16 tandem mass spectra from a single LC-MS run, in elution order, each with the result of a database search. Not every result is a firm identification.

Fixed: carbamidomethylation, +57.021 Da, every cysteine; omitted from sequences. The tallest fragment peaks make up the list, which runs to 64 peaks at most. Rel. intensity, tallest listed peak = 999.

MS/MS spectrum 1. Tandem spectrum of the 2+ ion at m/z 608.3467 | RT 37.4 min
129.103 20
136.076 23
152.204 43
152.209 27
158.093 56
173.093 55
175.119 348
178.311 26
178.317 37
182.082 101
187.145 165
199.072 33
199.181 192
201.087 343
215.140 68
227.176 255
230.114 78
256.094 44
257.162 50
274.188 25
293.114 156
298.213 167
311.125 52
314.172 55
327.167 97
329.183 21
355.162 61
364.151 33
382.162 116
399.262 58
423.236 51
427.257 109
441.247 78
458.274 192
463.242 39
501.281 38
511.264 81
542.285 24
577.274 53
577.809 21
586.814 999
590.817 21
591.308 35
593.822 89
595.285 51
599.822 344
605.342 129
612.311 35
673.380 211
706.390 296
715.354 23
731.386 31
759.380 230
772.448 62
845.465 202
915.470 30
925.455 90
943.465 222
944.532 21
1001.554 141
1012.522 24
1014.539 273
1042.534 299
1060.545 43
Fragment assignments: {"187.145": "a2", "215.140": "b2", "463.242": "y4", "501.281": "y9²⁺", "673.380": "y6", "772.448": "y7", "1001.554": "y9"}
Match: TITQVPIHGHL
Conf.: strong, 90%
Molecular formula: C55H90N16O15
Calculated mass: 1214.6772 Da
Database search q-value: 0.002
Observed mass: 1214.679 Da

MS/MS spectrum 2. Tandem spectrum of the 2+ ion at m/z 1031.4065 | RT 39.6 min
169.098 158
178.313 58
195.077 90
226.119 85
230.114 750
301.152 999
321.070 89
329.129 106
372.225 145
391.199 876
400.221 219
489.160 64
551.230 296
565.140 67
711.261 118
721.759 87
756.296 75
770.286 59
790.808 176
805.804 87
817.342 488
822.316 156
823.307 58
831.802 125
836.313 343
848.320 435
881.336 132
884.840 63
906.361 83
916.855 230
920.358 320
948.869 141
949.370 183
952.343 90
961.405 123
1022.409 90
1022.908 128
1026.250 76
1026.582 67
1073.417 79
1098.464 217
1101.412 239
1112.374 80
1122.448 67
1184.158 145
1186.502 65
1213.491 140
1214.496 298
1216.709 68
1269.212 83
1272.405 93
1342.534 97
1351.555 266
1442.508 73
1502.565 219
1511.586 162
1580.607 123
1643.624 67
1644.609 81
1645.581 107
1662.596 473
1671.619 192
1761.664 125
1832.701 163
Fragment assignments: {"169.098": "internal PA", "226.119": "internal PAG", "230.114": "b2", "301.152": "b3", "321.070": "internal CC", "329.129": "internal CPA", "372.225": "a4", "391.199": "y4", "400.221": "b4", "489.160": "internal CCPA", "551.230": "y5", "565.140": "internal CCED", "711.261": "y6", "756.296": "b12²⁺", "831.802": "y13²⁺", "836.313": "b13²⁺", "848.320": "y7", "881.336": "y14²⁺", "884.840": "b14²⁺", "916.855": "y15²⁺", "920.358": "b15²⁺", "948.869": "b16²⁺", "949.370": "b16²⁺ 13C", "961.405": "y8", "1022.409": "parent-H2O²⁺", "1022.908": "parent-H2O²⁺ 13C", "1073.417": "a9", "1098.464": "y9", "1101.412": "b9", "1186.502": "a10", "1213.491": "y10", "1214.496": "b10", "1342.534": "y11", "1351.555": "b11", "1502.565": "y12", "1511.586": "b12", "1643.624": "a13", "1662.596": "y13", "1671.619": "b13", "1761.664": "y14", "1832.701": "y15"}
Match: TQAVCCEDHIHCCPAGF
Conf.: very strong, 99%
Molecular formula: C83H124N26O28S4
Calculated mass: 2060.7961 Da
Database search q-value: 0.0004
Observed mass: 2060.798 Da

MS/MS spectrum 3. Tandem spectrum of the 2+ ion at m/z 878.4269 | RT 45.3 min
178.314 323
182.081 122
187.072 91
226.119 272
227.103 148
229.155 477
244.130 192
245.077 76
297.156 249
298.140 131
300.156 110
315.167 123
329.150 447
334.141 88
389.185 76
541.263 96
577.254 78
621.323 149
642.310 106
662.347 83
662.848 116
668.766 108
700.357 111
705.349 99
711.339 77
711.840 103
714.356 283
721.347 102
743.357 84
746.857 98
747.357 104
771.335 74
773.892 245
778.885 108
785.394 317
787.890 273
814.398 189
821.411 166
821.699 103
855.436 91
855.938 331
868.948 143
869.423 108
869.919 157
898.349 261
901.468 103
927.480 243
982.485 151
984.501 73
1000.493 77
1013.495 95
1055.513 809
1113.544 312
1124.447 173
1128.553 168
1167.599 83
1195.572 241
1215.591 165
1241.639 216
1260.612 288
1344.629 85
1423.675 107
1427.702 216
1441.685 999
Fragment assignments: {"182.081": "y1", "187.072": "b2", "227.103": "internal PE", "244.130": "internal DK", "297.156": "b3-H2O", "298.140": "b3-NH3", "300.156": "internal LGE", "315.167": "b3", "329.150": "y2", "334.141": "internal GEF", "541.263": "b5", "621.323": "b11²⁺", "642.310": "b6", "705.349": "b13-H2O²⁺", "714.356": "b13²⁺", "721.347": "y12²⁺", "743.357": "b7", "778.885": "b14-H2O²⁺", "785.394": "y13²⁺", "787.890": "b14²⁺", "869.423": "parent-H2O²⁺", "869.919": "parent-NH3²⁺", "982.485": "b9-H2O", "1000.493": "b9", "1013.495": "y8", "1128.553": "b10", "1215.591": "y10", "1241.639": "b11", "1344.629": "y11", "1423.675": "y12-H2O", "1427.702": "b13", "1441.685": "y12"}
Match: ADKPETTKEQLGEFY
Conf.: very strong, 99%
Molecular formula: C78H118N18O28
Calculated mass: 1754.8363 Da
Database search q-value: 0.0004
Observed mass: 1754.839 Da

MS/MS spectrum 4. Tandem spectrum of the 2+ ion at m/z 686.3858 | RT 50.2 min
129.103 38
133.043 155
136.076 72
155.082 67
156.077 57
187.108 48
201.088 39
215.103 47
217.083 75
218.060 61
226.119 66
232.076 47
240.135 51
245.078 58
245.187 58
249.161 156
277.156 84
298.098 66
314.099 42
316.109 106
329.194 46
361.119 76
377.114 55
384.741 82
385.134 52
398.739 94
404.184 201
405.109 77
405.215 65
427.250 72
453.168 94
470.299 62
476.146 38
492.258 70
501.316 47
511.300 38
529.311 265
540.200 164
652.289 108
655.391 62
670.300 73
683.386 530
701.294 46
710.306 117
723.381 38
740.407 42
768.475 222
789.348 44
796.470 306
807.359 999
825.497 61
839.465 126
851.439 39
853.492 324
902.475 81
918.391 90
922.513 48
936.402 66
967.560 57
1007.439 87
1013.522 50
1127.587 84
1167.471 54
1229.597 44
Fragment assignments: {"136.076": "immonium Y", "245.187": "y2", "249.161": "a2", "277.156": "b2", "405.215": "b3", "470.299": "y4", "839.465": "y8", "902.475": "b8", "967.560": "y9", "1127.587": "b10"}
Match: YLQKPGQSPQLL
Conf.: strong, 90%
Molecular formula: C63H102N16O18
Calculated mass: 1370.7558 Da
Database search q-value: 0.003
Observed mass: 1370.757 Da

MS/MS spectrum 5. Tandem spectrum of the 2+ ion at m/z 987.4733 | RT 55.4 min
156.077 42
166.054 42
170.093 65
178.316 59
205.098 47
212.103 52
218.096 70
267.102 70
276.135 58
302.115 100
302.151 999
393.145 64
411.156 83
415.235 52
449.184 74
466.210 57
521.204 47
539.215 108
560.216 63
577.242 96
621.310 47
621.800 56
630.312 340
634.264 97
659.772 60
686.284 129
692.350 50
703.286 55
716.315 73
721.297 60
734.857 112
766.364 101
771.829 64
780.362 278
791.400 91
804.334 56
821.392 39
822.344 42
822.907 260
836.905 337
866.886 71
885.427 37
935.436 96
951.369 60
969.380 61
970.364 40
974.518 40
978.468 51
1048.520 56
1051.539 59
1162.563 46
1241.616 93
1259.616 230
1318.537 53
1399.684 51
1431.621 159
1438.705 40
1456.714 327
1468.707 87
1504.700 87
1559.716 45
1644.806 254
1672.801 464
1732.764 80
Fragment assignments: {"205.098": "y1", "302.151": "y2", "415.235": "y3", "621.310": "b12²⁺", "780.362": "b15²⁺", "836.905": "b16²⁺", "866.886": "y16²⁺", "885.427": "b17²⁺", "978.468": "parent-H2O²⁺", "1241.616": "b12", "1399.684": "b14", "1559.716": "b15", "1644.806": "a16", "1672.801": "b16", "1732.764": "y16"}
Match: KIPERSGAGTEDSACIPW
Conf.: strong, 90%
Molecular formula: C84H132N24O29S
Calculated mass: 1972.9313 Da
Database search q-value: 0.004
Observed mass: 1972.932 Da

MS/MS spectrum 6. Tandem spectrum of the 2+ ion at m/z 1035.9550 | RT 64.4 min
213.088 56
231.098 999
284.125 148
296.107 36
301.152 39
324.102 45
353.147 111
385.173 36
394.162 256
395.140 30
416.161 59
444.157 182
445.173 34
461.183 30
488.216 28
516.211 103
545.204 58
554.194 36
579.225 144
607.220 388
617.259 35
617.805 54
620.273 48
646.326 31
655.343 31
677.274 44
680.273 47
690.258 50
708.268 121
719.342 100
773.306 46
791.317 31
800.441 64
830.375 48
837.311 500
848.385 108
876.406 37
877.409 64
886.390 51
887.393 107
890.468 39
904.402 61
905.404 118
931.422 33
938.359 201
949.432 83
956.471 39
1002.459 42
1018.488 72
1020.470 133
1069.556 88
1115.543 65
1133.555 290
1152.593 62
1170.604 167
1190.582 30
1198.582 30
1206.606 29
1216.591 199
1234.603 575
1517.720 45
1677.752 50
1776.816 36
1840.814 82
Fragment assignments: {"213.088": "y2-H2O", "231.098": "y2", "284.125": "internal PDA", "296.107": "internal CY-CO", "324.102": "internal CY", "385.173": "internal TPDA", "394.162": "y3", "395.140": "internal ACY", "444.157": "internal PDAC", "554.194": "y4", "607.220": "y5-H2O", "617.805": "b12²⁺", "620.273": "b6", "655.343": "b7-CH4SO", "719.342": "b7", "830.375": "b8-H2O", "837.311": "y7", "848.385": "b8", "905.404": "y16-H2O²⁺", "931.422": "b9-H2O", "938.359": "y8", "949.432": "b9", "956.471": "b10-CH4SO", "1002.459": "b10-H2O", "1020.470": "b10", "1069.556": "b11-CH4SO", "1115.543": "b11-H2O", "1133.555": "b11", "1170.604": "b12-CH4SO", "1206.606": "a12", "1216.591": "b12-H2O", "1234.603": "b12", "1517.720": "b15", "1677.752": "b16", "1776.816": "b17-CH4SO", "1840.814": "b17"}
Match: GGETKM(+15.99)VETALTPDACYPD
Conf.: very strong, 99%
Molecular formula: C86H135N21O34S2
Calculated mass: 2069.8922 Da
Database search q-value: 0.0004
Observed mass: 2069.895 Da

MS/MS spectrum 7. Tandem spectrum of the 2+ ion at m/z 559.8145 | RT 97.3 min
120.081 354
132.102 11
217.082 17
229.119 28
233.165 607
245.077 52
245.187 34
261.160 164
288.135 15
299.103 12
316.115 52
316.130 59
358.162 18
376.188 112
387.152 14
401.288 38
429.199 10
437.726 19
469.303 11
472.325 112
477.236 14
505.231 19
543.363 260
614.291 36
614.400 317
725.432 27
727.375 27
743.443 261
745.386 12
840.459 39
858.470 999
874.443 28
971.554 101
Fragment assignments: {"120.081": "immonium F", "132.102": "y1", "217.082": "internal DE-CO", "229.119": "internal LD", "233.165": "a2", "245.077": "internal DE", "245.187": "y2", "261.160": "b2", "316.115": "internal DEA", "358.162": "internal LDE", "376.188": "b3", "387.152": "internal DEAA", "401.288": "y3", "429.199": "internal LDEA", "437.726": "b8²⁺", "472.325": "y4", "477.236": "a4", "505.231": "b4", "543.363": "y5", "614.400": "y6", "725.432": "y7-H2O", "743.443": "y7", "840.459": "y8-H2O", "858.470": "y8", "874.443": "b8", "971.554": "y9"}
Match: FLDEAAARLL
Conf.: very strong, 99%
Molecular formula: C51H83N13O15
Calculated mass: 1117.6132 Da
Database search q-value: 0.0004
Observed mass: 1117.614 Da

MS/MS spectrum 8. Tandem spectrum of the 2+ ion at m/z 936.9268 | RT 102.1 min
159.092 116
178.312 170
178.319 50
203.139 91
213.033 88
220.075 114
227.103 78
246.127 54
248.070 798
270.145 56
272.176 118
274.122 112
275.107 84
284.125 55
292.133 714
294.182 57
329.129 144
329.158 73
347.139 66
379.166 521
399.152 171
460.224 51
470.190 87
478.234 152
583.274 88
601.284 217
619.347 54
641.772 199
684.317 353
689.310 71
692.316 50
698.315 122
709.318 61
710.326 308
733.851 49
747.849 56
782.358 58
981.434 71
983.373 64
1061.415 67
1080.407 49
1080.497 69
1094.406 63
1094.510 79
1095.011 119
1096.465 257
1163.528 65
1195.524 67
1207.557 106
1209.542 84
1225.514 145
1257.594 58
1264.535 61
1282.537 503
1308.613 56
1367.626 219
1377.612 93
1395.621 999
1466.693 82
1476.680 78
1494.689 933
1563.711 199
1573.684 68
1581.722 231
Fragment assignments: none made
Match: no reliable match
Observed mass: 1871.839 Da

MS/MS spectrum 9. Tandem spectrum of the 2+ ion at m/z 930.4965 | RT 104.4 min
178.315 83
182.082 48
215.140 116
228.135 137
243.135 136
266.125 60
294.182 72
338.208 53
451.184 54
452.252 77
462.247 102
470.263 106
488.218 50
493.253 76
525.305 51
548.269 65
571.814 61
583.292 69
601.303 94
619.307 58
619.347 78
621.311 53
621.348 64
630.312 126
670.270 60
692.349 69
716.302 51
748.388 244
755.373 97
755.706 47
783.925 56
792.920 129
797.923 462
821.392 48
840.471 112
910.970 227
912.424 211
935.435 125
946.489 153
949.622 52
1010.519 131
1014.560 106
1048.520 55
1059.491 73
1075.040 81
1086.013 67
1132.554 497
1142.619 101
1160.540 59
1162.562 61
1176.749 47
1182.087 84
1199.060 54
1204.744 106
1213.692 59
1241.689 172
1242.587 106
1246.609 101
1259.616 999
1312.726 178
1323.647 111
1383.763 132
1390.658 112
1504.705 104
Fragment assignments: {"228.135": "y2-H2O", "548.269": "y6", "571.814": "b11²⁺", "619.307": "y7", "621.348": "b12²⁺", "1014.560": "b10", "1142.619": "b11", "1213.692": "a12", "1241.689": "b12", "1312.726": "b13", "1383.763": "b14"}
Match: TGSTEIGRVIQVAAGSSNL
Conf.: strong, 90%
Molecular formula: C77H134N24O29
Calculated mass: 1858.9749 Da
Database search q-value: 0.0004
Observed mass: 1858.978 Da

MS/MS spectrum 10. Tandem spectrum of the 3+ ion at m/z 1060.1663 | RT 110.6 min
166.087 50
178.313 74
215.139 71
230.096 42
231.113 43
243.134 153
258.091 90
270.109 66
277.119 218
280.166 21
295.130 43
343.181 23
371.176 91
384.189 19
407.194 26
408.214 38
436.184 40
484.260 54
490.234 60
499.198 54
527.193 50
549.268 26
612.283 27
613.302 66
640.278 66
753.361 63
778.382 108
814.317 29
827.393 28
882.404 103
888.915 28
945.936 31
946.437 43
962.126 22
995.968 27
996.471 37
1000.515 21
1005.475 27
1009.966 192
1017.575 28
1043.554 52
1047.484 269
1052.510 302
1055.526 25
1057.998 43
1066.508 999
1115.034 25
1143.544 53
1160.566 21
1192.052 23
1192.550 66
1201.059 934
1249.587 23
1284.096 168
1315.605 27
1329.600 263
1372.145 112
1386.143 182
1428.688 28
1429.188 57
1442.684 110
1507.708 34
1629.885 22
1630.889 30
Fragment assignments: {"166.087": "y1", "215.139": "internal LE-CO", "230.096": "internal PC-CO", "243.134": "internal LE", "258.091": "internal PC", "270.109": "internal PGD", "277.119": "y2-H2O", "295.130": "y2", "371.176": "internal PCI", "408.214": "y3", "484.260": "internal PCIL", "527.193": "internal PGDPC", "613.302": "internal PCILE", "640.278": "internal PGDPCI", "778.382": "y6", "888.915": "b15²⁺", "945.936": "b16²⁺", "946.437": "b16²⁺ 13C", "1009.966": "b17²⁺", "1047.484": "y9", "1057.998": "b18-NH3²⁺", "1066.508": "b18²⁺", "1115.034": "b19²⁺", "1143.544": "b20²⁺", "1160.566": "y10", "1192.052": "b21-H2O²⁺", "1192.550": "b21-NH3²⁺", "1201.059": "b21²⁺", "1249.587": "b22²⁺", "1329.600": "b23²⁺", "1386.143": "b24²⁺", "1442.684": "b25²⁺"}
Match: TTETSIDREGLRECQNQLPGDPCILEF
Conf.: strong, 90%
Molecular formula: C132H212N38O49S2
Calculated mass: 3177.4707 Da
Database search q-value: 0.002
Observed mass: 3177.477 Da

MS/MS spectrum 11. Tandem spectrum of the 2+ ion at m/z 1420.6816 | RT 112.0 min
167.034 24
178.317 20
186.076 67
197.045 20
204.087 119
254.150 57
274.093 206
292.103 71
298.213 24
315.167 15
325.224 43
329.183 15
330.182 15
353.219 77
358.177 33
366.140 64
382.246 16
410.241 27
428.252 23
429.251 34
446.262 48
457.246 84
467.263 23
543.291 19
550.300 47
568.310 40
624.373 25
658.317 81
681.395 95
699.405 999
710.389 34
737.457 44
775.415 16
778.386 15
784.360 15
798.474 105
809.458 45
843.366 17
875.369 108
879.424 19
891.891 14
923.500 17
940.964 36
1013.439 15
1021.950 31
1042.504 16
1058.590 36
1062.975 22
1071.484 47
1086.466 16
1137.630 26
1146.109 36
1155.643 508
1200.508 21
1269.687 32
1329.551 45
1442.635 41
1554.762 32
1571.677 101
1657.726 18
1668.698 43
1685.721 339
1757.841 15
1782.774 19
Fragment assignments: {"254.150": "internal VPG", "315.167": "internal VGGT", "329.183": "y4-H2O", "353.219": "internal VPGV", "358.177": "internal PPY", "410.241": "internal PGVVG", "428.252": "y5-H2O", "446.262": "y5", "457.246": "internal PPYV", "467.263": "internal PGVVGG", "543.291": "b5", "658.317": "b6", "681.395": "y8-H2O", "699.405": "y8", "798.474": "y9", "843.366": "b15²⁺", "875.369": "b8", "891.891": "b16²⁺", "1013.439": "b18-NH3²⁺", "1021.950": "b18²⁺", "1058.590": "y11", "1062.975": "b19-NH3²⁺", "1071.484": "b19²⁺", "1086.466": "b10", "1137.630": "y12-H2O", "1155.643": "y12", "1200.508": "b11", "1269.687": "y13", "1329.551": "b12", "1442.635": "b13", "1571.677": "b14", "1657.726": "a15", "1668.698": "b15-NH3", "1685.721": "b15", "1782.774": "b16"}
Match: IRGSEDGCPNNELENPPYVPGVVGGTL
Conf.: very strong, 99%
Molecular formula: C121H190N34O43S
Calculated mass: 2839.3447 Da
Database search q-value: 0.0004
Observed mass: 2839.349 Da

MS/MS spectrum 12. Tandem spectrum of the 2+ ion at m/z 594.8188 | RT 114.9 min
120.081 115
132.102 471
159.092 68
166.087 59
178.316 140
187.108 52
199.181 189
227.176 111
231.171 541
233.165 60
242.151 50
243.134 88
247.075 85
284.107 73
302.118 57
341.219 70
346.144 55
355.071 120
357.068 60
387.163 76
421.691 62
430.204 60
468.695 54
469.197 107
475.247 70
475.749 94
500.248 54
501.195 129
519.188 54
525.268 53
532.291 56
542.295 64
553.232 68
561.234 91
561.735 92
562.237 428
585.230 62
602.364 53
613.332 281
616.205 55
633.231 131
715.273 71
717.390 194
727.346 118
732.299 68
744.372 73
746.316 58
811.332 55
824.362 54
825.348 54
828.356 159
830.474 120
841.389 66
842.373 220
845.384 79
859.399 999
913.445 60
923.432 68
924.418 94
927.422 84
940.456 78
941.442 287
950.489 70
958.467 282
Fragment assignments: {"132.102": "y1", "199.181": "a2", "227.176": "b2", "231.171": "y2", "247.075": "internal MD", "341.219": "b3", "346.144": "internal MDV", "387.163": "internal NSNA", "525.268": "b5-NH3", "542.295": "b5", "613.332": "b6", "727.346": "b7-NH3", "744.372": "b7", "841.389": "b8-H2O", "842.373": "b8-NH3", "859.399": "b8", "940.456": "b9-H2O", "941.442": "b9-NH3", "958.467": "b9"}
Match: LLNSNAMDVVL
Conf.: very strong, 99%
Molecular formula: C51H89N13O17S
Calculated mass: 1187.6220 Da
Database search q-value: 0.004
Observed mass: 1187.623 Da

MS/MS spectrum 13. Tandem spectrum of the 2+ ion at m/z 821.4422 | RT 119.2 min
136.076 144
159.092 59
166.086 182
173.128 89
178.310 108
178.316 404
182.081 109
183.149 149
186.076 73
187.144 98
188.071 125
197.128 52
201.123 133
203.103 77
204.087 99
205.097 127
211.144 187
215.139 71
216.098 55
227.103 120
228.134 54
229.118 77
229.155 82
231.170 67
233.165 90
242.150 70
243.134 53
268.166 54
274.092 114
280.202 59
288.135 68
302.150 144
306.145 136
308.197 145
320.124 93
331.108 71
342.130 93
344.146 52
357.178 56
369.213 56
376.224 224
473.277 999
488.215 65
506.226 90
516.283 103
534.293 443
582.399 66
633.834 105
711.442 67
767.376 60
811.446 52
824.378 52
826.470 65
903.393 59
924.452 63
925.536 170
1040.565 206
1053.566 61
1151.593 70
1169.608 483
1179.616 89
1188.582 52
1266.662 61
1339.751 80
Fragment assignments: {"166.086": "y1", "308.197": "internal PPL", "342.130": "internal DEP", "344.146": "internal VED", "357.178": "internal QVE", "376.224": "y3", "473.277": "y4", "582.399": "b5", "633.834": "b11²⁺", "711.442": "b6", "826.470": "b7", "925.536": "b8", "1040.565": "b9", "1151.593": "b10-H2O", "1169.608": "b10", "1266.662": "b11"}
Match: IKIQVEDVDEPPLF
Conf.: very strong, 99%
Molecular formula: C76H120N16O24
Calculated mass: 1640.8661 Da
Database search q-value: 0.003
Observed mass: 1640.870 Da

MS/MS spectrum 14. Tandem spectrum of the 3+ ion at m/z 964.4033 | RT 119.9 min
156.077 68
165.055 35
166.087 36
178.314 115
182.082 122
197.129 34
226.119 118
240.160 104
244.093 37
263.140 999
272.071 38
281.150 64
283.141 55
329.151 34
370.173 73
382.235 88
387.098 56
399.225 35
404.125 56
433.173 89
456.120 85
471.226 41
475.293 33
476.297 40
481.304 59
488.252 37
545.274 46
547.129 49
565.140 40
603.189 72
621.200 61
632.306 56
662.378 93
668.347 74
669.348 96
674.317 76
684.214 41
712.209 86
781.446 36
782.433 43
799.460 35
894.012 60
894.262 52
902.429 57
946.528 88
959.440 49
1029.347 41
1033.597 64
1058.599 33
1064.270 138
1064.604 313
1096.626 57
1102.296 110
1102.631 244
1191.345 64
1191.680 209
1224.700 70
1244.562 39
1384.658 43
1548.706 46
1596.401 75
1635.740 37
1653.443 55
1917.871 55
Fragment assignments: {"166.087": "y1", "263.140": "y2", "272.071": "b2-H2O", "283.141": "internal GPQ", "370.173": "internal SGPQ", "387.098": "b3-H2O", "433.173": "internal PGYD", "471.226": "y4-NH3", "488.252": "y4", "545.274": "y5", "547.129": "b4-H2O", "565.140": "b4", "632.306": "y6", "674.317": "internal PGYDLQ", "684.214": "a5", "712.209": "b5", "1029.347": "b8"}
Match: ECDCFPGYDLQLDEKSCAASGPQPF
Conf.: strong, 90%
Molecular formula: C123H179N31O44S3
Calculated mass: 2890.1884 Da
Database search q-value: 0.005
Observed mass: 2890.188 Da

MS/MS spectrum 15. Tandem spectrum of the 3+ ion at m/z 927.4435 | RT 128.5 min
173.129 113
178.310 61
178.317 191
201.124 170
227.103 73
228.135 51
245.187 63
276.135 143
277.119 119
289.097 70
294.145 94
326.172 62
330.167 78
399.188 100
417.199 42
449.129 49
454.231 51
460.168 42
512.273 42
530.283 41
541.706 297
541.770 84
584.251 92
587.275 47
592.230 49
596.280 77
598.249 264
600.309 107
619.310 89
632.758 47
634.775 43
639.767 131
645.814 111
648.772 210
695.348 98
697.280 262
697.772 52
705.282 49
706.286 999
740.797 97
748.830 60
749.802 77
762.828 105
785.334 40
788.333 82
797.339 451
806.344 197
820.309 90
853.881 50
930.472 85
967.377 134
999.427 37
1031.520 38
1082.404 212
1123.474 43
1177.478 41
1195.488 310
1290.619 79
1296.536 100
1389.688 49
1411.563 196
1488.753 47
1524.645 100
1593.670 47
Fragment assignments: {"276.135": "y2-H2O", "277.119": "y2-NH3", "294.145": "y2", "587.275": "b10-H2O²⁺", "596.280": "b10²⁺", "619.310": "y5", "645.814": "b11²⁺", "695.348": "b12²⁺", "930.472": "b8", "1031.520": "b9", "1290.619": "b11", "1389.688": "b12", "1488.753": "b13"}
Match: M(+15.99)ISRTPEVTCVVVDVSQEDPEVQF
Conf.: strong, 90%
Molecular formula: C118H190N30O43S2
Calculated mass: 2779.3044 Da
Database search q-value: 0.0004
Observed mass: 2779.309 Da

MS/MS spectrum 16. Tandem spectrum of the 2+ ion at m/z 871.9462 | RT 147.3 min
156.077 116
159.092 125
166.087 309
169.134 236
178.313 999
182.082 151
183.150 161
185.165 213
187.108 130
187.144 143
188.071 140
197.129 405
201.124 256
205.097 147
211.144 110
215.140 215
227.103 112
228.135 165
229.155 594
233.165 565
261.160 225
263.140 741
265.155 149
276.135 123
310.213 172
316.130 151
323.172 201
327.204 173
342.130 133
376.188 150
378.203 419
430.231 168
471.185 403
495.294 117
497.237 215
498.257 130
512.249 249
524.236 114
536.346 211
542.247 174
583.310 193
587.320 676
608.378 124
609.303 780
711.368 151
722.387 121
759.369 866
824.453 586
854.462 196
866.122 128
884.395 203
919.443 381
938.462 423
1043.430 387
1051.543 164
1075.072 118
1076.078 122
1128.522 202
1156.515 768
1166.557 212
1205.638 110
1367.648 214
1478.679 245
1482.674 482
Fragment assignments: {"182.082": "y1", "263.140": "y2-H2O", "378.203": "y3", "583.310": "b6", "711.368": "b7", "824.453": "b8", "919.443": "y8"}
Match: TDPLGVQIPEDLSPVY
Conf.: strong, 90%
Molecular formula: C79H123N17O27
Calculated mass: 1741.8774 Da
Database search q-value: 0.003
Observed mass: 1741.878 Da

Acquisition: Sampled organism(s): Homo sapiens. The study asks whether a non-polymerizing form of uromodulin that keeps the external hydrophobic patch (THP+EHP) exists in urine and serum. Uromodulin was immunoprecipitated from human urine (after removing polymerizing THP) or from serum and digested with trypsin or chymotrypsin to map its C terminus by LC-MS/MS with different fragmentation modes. Sample conditions: method: Orbitrap Fusion Lumos, chymotrypsin digest, EThcD. Enzymatic digestion was performed using chymotrypsin. Acquired with HCD fragmentation.